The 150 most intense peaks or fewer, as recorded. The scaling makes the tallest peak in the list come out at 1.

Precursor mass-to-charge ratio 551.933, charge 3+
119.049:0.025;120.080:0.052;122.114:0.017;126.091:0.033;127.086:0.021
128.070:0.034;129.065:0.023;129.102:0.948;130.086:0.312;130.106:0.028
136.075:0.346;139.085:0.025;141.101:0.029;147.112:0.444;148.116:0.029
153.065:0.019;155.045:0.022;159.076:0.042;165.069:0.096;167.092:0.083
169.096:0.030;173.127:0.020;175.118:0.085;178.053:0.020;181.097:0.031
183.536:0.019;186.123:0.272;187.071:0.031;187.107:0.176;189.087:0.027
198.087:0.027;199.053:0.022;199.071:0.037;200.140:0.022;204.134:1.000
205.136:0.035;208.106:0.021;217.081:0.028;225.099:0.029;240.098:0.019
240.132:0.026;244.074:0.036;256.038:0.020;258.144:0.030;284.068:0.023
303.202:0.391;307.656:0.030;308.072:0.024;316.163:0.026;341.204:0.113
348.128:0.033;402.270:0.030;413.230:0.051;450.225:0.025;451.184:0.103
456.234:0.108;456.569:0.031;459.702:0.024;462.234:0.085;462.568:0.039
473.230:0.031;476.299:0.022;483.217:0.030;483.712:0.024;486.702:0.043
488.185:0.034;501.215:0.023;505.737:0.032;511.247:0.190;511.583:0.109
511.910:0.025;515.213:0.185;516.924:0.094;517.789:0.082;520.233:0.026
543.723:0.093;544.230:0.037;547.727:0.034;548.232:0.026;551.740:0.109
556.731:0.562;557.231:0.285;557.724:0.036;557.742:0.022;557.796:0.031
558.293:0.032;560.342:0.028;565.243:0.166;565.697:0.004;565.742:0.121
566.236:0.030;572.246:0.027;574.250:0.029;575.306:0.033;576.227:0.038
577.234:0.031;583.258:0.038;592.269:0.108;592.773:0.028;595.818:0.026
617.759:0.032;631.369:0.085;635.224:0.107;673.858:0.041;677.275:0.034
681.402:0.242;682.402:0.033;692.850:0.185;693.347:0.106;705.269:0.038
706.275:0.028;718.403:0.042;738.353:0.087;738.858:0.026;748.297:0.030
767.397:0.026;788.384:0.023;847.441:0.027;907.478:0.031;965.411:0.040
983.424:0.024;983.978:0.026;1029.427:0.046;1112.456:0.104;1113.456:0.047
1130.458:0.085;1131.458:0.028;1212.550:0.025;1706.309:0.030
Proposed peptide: M(ox)C(cam)GVDHIH(cam)AGTVVGK [0.70]; or another sequence or form [0.30]
Assignments: 129.102: y(1)-18, 130.086: y(1)-17, 130.106: y(1)-18+i, 147.112: y(1), 148.116: y(1)+i, 186.123: y(2)-18, 187.107: y(2)-17, 204.134: y(2), 205.136: y(2)+i, 240.132: internal GTV-18, 244.074: b(2)-64, 258.144: internal GTV, 303.202: y(3), 308.072: b(2), 402.270: y(4), 413.230: y(8)^2, 547.727: b(9)^2, 548.232: b(9)^2+i, 560.342: y(6), 595.818: y(11)^2, 617.759: b(11)-18^2, 631.369: y(7), 673.858: y(13)^2

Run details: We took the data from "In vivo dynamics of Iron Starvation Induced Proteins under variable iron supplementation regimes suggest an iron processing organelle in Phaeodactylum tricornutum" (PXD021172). organism=Phaeodactylum tricornutum. Recorded for this sample: material: cells. Digest: trypsin. Source instrument: Q Exactive Plus.